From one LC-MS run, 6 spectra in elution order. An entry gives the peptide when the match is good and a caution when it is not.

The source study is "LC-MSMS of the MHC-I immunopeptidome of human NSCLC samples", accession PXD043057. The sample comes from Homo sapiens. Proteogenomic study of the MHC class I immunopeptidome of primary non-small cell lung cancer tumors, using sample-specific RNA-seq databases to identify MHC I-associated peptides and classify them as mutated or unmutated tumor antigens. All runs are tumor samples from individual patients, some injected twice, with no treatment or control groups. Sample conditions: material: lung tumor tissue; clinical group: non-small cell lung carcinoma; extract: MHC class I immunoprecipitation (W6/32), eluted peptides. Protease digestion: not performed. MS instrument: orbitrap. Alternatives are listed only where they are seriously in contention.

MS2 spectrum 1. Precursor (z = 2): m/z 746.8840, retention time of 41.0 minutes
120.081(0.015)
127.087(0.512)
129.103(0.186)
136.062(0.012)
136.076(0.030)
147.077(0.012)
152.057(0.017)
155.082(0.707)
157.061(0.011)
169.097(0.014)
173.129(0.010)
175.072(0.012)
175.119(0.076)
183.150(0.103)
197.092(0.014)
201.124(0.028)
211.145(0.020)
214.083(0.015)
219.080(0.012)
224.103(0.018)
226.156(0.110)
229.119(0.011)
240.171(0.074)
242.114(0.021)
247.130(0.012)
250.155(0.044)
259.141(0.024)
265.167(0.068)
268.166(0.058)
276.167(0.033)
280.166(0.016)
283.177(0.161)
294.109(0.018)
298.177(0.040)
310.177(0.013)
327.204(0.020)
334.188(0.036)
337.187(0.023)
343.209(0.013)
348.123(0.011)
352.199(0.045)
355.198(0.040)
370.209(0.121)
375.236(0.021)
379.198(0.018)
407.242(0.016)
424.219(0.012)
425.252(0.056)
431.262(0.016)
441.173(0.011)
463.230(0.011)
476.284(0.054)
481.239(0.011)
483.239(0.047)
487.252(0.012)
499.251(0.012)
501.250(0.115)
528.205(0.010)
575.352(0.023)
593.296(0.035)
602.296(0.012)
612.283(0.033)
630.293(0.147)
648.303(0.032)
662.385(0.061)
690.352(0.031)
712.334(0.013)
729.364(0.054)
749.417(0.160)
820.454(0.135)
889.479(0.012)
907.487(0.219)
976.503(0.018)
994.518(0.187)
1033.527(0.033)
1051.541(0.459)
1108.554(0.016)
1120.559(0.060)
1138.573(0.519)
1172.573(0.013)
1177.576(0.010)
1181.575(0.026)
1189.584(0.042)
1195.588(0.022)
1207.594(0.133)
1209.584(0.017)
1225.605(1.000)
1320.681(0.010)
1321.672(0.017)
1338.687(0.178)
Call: GPISSGSSASSVTVTR - confident, 99%
Calculated monoisotopic mass: 1491.7529 Da
Error: +0.4 ppm
Protein: Prelamin-A/C (LMNA, P02545)
Position in protein: 609-624
Identified fragments: 127.087 = a2, 147.077 = int. SS-CO, 155.082 = b2, 157.061 = int. SS-H2O, 173.129 = int. IS-CO, 175.072 = int. SS, 175.119 = y1, 183.150 = int. PI-CO, 201.124 = int. IS, 211.145 = int. PI, 240.171 = a3, 250.155 = b3-H2O, 259.141 = y2-NH3, 268.166 = b3, 276.167 = y2, 280.166 = int. PIS-H2O, 298.177 = int. PIS, 327.204 = a4, 337.187 = b4-H2O, 355.198 = b4, 375.236 = y3, 424.219 = b5-H2O, 476.284 = y4, 481.239 = b6-H2O, 499.251 = b6, 575.352 = y5, 662.385 = y6, 749.417 = y7, 820.454 = y8, 889.479 = y9-H2O, 907.487 = y9, 976.503 = y10-H2O, 994.518 = y10, 1033.527 = y11-H2O, 1051.541 = y11, 1120.559 = y12-H2O, 1138.573 = y12, 1207.594 = y13-H2O, 1225.605 = y13, 1320.681 = y14-H2O, 1321.672 = y14-NH3, 1338.687 = y14

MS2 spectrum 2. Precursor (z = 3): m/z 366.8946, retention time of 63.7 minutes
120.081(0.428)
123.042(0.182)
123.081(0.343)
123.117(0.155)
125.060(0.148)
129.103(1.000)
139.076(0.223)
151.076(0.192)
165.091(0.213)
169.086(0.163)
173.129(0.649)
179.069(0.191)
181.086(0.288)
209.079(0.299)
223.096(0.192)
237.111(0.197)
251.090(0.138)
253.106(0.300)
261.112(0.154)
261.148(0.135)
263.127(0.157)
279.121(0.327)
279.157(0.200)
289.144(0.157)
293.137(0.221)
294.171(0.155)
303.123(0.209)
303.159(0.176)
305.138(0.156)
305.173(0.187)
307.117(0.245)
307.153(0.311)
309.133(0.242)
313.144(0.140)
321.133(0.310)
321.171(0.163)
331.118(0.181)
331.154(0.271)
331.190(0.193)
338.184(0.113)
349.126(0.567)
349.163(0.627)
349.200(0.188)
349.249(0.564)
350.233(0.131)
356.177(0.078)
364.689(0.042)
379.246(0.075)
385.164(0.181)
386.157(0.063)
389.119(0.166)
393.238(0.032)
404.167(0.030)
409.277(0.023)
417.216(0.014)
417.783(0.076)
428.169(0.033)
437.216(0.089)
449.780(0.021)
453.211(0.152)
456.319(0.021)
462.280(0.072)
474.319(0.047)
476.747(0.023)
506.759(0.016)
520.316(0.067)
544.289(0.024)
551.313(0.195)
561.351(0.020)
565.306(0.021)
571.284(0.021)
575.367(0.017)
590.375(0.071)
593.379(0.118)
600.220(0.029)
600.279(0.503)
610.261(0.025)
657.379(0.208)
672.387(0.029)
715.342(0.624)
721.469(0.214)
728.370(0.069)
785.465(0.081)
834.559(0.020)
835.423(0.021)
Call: none found

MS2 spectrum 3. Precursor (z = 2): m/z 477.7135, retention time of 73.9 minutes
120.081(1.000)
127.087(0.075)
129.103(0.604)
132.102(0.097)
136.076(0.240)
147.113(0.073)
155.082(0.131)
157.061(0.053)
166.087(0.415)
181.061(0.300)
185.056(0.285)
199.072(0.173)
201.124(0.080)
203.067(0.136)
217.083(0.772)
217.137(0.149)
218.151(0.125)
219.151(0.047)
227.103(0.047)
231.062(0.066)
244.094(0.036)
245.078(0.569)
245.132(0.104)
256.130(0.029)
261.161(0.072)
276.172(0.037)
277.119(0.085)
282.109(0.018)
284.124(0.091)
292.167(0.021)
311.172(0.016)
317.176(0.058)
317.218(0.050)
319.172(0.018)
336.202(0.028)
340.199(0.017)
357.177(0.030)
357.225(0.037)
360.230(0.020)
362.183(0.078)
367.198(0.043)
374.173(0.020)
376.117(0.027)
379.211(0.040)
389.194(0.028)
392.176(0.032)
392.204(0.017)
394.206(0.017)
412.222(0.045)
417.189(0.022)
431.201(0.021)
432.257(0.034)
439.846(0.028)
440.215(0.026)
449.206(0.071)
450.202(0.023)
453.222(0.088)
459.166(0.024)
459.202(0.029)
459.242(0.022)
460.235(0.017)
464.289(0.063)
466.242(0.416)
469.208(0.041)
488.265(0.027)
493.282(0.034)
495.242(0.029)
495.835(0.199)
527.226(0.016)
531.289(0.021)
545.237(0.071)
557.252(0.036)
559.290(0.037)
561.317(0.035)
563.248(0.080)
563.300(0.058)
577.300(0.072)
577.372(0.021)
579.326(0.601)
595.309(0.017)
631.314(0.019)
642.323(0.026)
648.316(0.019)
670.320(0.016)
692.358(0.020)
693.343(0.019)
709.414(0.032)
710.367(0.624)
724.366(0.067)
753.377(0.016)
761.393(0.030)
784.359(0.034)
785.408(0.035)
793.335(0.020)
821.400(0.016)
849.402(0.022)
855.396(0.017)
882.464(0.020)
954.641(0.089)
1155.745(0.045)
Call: DDFKGPEF - fairly confident, 95%
Calculated monoisotopic mass: 953.4131 Da
Error: -0.6 ppm
Protein: Transcriptional regulator ATRX (ATRX, P46100)
Position in protein: 139-146
Identified fragments: 120.081 = F immonium, 166.087 = y1, 203.067 = a2, 231.062 = b2, 277.119 = y2-H2O, 284.124 = int. GPE, 374.173 = y3-H2O, 412.222 = int. KGPE, 449.206 = y4, 545.237 = b5-H2O, 559.290 = y5-H2O, 563.248 = b5, 577.300 = y5, 724.366 = y6
Another precursor seems to contribute: DEMIFVAK (2+, m/z 476.74): 147.113 = y1, 218.151 = y2, 245.078 = b2, 317.218 = y3, 376.117 = b3, 464.289 = y4, 577.372 = y5

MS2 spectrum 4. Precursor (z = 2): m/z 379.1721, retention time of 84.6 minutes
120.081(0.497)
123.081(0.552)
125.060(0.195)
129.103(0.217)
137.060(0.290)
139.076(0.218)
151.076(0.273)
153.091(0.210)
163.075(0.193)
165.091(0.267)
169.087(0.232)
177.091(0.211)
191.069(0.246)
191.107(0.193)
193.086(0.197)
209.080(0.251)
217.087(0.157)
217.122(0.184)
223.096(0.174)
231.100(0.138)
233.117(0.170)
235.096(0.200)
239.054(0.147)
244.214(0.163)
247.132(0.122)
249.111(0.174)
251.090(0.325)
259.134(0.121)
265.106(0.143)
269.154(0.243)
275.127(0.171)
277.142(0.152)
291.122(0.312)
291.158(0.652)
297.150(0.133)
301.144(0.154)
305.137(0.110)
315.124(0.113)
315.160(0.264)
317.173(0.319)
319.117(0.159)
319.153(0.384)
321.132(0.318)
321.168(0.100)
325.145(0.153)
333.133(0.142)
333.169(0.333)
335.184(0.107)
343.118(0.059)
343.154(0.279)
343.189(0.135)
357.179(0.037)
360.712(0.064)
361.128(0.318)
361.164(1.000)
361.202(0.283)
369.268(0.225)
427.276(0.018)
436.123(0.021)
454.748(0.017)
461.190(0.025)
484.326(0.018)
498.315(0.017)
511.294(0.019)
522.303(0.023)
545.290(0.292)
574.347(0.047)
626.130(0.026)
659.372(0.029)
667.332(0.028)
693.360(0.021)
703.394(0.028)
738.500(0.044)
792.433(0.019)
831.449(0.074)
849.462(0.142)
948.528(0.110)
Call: unknown

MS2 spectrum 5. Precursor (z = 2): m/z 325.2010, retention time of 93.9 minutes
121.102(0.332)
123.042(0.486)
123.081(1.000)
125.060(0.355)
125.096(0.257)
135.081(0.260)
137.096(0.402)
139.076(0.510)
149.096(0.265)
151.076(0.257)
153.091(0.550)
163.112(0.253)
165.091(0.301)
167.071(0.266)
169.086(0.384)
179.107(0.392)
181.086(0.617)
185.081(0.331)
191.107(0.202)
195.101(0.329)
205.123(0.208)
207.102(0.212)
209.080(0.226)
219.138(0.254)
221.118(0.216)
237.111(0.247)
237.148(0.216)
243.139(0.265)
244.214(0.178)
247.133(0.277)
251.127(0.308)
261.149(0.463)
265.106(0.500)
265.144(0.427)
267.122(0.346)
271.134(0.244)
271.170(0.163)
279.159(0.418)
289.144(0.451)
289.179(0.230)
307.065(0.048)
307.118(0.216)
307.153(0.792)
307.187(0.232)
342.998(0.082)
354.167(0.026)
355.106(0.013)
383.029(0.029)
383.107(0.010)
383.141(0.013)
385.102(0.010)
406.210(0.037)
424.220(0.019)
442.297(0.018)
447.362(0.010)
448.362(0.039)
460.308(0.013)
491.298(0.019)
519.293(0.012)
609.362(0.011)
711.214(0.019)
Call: unknown

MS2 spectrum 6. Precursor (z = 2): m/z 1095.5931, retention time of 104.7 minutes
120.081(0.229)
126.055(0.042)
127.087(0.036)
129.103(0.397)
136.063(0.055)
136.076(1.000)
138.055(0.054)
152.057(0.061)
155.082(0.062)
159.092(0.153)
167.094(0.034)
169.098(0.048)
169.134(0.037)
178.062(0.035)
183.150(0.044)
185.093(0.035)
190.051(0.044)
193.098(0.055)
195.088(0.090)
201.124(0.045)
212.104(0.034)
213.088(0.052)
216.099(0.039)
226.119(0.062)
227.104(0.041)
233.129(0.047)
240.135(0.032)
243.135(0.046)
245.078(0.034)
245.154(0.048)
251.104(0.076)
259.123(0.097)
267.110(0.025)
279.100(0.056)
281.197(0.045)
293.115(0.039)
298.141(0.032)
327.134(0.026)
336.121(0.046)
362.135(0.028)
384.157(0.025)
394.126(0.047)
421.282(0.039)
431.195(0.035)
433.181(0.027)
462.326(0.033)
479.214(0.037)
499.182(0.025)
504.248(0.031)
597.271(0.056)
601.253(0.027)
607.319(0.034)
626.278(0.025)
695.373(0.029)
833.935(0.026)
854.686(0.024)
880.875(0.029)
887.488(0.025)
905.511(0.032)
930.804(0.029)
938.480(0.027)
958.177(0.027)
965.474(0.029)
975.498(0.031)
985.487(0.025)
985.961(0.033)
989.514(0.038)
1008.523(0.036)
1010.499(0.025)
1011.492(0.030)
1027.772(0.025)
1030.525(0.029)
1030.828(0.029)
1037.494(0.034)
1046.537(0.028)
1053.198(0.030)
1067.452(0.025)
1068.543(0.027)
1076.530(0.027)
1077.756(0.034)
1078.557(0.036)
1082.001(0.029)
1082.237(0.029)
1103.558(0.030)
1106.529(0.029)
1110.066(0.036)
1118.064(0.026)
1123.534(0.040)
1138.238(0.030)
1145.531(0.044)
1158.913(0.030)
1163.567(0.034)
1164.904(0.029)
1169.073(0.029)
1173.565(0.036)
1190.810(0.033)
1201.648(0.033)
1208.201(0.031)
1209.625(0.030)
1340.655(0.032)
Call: no confident match